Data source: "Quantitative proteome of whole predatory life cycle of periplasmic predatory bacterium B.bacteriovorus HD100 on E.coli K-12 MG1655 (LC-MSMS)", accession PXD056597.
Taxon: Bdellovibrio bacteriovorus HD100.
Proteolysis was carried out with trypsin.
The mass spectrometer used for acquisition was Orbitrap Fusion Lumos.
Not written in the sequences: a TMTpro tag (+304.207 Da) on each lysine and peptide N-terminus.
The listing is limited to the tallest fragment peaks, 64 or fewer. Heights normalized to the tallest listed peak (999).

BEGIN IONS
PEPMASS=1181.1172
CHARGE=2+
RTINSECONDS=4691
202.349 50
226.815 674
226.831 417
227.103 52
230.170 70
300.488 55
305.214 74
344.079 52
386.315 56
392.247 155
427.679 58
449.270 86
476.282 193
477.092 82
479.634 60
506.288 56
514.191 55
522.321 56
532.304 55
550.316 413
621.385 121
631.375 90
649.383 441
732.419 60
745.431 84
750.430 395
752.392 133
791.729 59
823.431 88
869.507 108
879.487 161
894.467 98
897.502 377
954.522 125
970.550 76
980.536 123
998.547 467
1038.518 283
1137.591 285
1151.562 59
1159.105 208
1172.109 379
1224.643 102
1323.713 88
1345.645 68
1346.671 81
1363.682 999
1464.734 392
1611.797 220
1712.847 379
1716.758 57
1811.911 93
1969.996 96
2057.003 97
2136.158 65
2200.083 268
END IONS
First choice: SGTVTFTPEVGSAAFETSLR
Probability: 99%
Elemental formula: C98[13C]7H166N24[15N]2O35 | Precursor error: +0.6 ppm | Neutral mass: 2360.220 Da
Identified fragments: {"internal-PE": 227.103, "cleaved tag": 305.214, "b1": 392.247, "b2": 449.270, "y4": 476.282, "a3": 522.321, "b3-H2O": 532.304, "b3": 550.316, "a4": 621.385, "b4-H2O": 631.375, "b4": 649.383, "b5-H2O": 732.419, "b5": 750.430, "y6": 752.392, "y7": 823.431, "a6": 869.507, "b6-H2O": 879.487, "y8": 894.467, "b6": 897.502, "a7": 970.550, "b7-H2O": 980.536, "b7": 998.547, "y10": 1038.518, "y11": 1137.591, "precursor-H2O 2+": 1172.109, "b9": 1224.643, "b10": 1323.713, "y13": 1363.682, "y14": 1464.734, "y15": 1611.797, "y16": 1712.847, "y17": 1811.911, "y19": 1969.996}